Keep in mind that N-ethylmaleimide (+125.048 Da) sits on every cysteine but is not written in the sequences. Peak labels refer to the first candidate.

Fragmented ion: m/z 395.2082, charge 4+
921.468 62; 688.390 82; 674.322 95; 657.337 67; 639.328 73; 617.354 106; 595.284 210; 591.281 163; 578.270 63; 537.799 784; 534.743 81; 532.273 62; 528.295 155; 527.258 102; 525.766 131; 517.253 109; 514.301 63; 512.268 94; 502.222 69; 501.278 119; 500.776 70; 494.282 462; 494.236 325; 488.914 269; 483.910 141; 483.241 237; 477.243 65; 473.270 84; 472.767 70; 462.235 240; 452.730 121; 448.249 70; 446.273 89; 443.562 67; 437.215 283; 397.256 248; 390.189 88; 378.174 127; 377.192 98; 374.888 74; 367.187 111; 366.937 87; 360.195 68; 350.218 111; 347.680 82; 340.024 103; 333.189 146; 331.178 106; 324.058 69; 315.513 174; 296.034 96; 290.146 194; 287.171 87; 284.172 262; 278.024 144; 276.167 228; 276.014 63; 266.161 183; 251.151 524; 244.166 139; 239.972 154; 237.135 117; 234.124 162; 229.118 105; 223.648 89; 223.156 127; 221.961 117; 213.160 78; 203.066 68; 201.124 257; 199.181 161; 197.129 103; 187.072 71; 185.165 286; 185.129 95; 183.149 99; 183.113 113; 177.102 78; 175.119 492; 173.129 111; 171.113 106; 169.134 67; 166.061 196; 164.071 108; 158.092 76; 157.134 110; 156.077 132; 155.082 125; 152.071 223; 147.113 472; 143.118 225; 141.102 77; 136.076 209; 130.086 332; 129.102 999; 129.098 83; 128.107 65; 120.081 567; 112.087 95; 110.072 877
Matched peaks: 129.102 is y1-18 | 110.072 is Imm-H | 251.151 is b2 | 147.113 is y1 | 130.086 is y1-17 | 488.914 is y12^3 | 284.172 is y2 | 397.256 is y3 | 266.161 is y2-18 | 591.281 is b10^2 | 528.295 is y4 | 525.766 is b9^2 | 223.156 is a2 | 452.730 is b8-17^2 | 367.187 is y12^4+i | 350.218 is b3 | 517.253 is b9-17^2 | 377.192 is y6-18^2 | 366.937 is y12^4 | 639.328 is y5-18 | 657.337 is y5
Shortlist:
1. IHVKVDDNEMLHK	near certain
Chemical formula: C68H112N20O21S | Theoretical neutral mass: 1576.8032 Da | Precursor mass error: +0.3 ppm | Explained intensity: 33% | Bonds covered: 8 of 12 | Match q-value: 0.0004 | Protein match: Integrator complex assembly factor Brat1 (Brat1, Q9VDE8) | Taxon: Drosophila melanogaster | Residues the ladder does not order: K4-N8
Apparently also in the isolation window: KGEFETGFDR, charge 3, m/z 395.86; its peaks: 175.119 is y1 | 290.146 is y2 | 437.215 is y3 | 462.235 is b4 | 494.236 is y4 | 595.284 is y5

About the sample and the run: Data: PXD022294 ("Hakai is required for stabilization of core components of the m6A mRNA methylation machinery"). Species: Drosophila melanogaster. Recorded for this sample: strain: S2R+; material: cells; genotype: control knockdown (lacZ dsRNA). Proteins were digested with trypsin. The mass spectrometer used was Q Exactive Plus, with HCD as the fragmentation method.